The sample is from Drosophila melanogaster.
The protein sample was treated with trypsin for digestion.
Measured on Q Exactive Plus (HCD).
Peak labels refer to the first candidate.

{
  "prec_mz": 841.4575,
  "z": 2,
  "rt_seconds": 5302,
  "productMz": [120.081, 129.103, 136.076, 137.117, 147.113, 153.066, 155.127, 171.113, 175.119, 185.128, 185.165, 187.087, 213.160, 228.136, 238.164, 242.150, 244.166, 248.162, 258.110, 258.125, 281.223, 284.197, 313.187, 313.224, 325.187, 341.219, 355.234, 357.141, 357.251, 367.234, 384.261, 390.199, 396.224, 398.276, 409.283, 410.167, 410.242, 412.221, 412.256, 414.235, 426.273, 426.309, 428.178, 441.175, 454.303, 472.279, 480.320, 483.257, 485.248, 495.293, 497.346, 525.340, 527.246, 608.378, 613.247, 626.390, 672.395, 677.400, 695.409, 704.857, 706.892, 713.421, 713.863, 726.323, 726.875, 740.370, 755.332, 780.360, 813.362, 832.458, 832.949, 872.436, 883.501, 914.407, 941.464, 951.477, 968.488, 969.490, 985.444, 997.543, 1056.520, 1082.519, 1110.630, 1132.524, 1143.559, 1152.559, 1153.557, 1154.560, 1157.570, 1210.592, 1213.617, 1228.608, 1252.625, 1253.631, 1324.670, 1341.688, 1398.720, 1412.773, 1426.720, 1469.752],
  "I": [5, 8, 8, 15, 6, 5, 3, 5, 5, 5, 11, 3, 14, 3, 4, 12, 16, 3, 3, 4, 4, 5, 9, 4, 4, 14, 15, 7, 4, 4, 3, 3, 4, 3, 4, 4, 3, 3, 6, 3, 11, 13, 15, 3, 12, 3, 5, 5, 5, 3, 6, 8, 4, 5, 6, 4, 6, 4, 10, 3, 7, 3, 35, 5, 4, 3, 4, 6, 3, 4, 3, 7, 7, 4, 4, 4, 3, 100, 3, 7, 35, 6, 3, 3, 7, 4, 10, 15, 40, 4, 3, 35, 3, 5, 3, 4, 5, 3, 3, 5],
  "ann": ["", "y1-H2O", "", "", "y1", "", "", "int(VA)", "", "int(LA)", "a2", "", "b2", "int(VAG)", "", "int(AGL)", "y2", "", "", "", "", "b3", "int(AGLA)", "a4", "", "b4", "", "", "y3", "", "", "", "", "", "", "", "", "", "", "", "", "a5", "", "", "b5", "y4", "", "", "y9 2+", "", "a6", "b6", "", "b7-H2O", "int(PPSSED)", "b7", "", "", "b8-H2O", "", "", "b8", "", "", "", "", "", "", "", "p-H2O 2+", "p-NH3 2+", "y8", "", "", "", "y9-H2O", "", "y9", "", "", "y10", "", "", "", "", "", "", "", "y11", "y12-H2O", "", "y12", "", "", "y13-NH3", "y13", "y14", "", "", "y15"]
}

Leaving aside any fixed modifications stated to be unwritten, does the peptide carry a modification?
None.

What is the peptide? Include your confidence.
{"LVAGLATSPPSSEDLPK": 0.99}

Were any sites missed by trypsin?
None.

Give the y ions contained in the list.
y1, y2, y3, y4, y8, y9, y10, y11, y12, y13, y14 and y15.